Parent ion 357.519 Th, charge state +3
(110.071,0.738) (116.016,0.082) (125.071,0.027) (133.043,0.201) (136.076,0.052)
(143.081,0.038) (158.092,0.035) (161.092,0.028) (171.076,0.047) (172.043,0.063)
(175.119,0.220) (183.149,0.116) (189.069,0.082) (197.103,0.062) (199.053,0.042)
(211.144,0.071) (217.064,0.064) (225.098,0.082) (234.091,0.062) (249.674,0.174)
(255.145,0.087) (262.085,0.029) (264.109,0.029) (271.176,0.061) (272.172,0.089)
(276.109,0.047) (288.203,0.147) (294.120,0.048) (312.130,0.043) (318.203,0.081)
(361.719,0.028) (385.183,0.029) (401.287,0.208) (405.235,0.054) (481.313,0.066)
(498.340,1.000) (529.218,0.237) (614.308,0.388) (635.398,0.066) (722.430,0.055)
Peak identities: immonium H at 110.07, a1 at 133.04, y1-NH3 at 158.09, y1 at 175.12, internal PI-CO at 183.15, internal SH-CO at 197.10, internal PI at 211.14, internal SH at 225.10, a2 at 234.09, y4^2 at 249.67, b2 at 262.09, y2-NH3 at 271.18, y2 at 288.20, internal SSH-H2O at 294.12, internal SSH at 312.13, y5^2 at 318.20, y6^2 at 361.72, y3 at 401.29, y7^2 at 405.24, y4-NH3 at 481.31, y4 at 498.34, y5 at 635.40, y6 at 722.43
Best hit: C[+57.0215]TSSHPIIR
Confidence: near certain, 99%
Matched intensity: 72%
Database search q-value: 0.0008
Organism: Mus musculus

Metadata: The study covers Acyrthosiphon pisum and Mus musculus. Recorded for this sample: material: tissue membrane protein fraction (pooled TMT mix of six tissues); tmt channels: kidney, heart, brain, liver, brown adipose tissue, white adipose tissue (2 replicates each), tissue mixture; extract: SDC-ACE enriched de-palmitoylated peptides; method: TMTpro labelling, high pH RP fractionation, Orbitrap Exploris 480, HCD; fraction: high pH fraction 02. Proteins were subjected to digestion with trypsin. Fragmentation mode: HCD.